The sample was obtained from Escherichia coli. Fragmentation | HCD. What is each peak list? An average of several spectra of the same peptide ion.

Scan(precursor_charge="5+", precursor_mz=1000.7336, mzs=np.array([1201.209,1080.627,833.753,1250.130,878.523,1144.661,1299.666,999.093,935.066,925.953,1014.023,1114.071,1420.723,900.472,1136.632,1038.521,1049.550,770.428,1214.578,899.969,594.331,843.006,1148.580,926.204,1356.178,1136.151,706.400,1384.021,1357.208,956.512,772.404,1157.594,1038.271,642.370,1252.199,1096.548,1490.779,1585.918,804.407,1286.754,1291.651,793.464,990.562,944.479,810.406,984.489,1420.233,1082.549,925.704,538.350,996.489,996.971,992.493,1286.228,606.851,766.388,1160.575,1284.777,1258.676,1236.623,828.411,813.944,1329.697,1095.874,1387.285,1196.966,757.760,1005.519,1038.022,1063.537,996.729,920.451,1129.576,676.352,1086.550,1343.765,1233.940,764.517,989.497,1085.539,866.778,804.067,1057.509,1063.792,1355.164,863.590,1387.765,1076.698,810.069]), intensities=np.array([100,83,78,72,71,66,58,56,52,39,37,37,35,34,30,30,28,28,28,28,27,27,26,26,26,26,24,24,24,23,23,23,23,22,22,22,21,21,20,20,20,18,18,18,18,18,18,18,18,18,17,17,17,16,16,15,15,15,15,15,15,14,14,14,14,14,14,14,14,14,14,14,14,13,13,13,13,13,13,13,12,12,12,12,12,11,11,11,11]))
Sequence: IRELHHAIELAQQSGDLDAESN[+0.9840]AVLQYQIAVTEAAHNVVLLHLLR (prob. 0.98)
Mods: deamidation on N22 | Elemental formula: C220H356N64O69 | Monoisotopic mass: 4998.6316 Da | Intensity explained: 49% | Source protein: Pyruvate dehydrogenase complex repressor (pdhR, P0ACL9) | Protein positions: 127-171 | Species: Escherichia coli
Identified fragments:
538.350: y4
606.851: b10++
642.370: b11++
676.352: b18+++
706.400: b12++
764.517: y6
770.428: b13++
793.464: y14++
810.406: b22+++
813.944: b14++
843.006: y15++
863.590: y7
878.523: y16++
899.969: b16++
900.472: b16++ iso1
935.066: y17++
956.512: b17++
999.093: y18++
1005.519: b18-NH3++
1014.023: b18++
1049.550: b19++
1076.698: y9
1080.627: y19++
1114.071: b20++
1136.151: y20-NH3++
1144.661: y20++
1148.580: b21-H2O++
1157.594: b21++
1196.966: y33+++
1201.209: y21++
1291.651: b24-NH3++
1343.765: y24++
1387.285: y25++
1387.765: y25++ iso1
1420.723: b26++
1585.918: y14